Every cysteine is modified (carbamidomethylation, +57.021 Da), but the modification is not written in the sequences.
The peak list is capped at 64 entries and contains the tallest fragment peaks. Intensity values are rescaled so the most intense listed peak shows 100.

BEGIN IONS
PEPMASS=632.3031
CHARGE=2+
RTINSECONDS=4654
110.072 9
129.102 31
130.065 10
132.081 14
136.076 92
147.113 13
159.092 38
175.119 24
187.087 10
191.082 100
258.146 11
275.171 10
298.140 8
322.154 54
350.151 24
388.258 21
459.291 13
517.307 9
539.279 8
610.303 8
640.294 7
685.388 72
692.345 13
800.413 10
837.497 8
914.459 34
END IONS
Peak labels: y(1) +K at 147.113; y(2) +Q at 275.171; y(3) +L at 388.258; y(4) +A at 459.291; y(6) +PE at 685.388; y(7) +D at 800.413; y(8) +N at 914.459; b(2) +YW at 350.151; y(1)-H2O at 129.102; y(2)-NH3 at 258.146; a(2) at 322.154; internal-PEA at 298.140; internal-PEALQ at 539.279; imm Y at 136.076; imm W at 159.092
Assignment: YWNDPEALQK
Confidence: confident
Close rivals: none in contention
PTMs: none
Elemental formula: C58H82N14O18
Calculated mass: 1262.5932 Da
Backbone bonds with an ion: 7 of 9
Precursor neutral mass: 1262.592 Da
Order not shown by the fragments: Y1-W2, P5-E6

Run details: The digestion used trypsin. The experiment used Q Exactive as its mass spectrometer.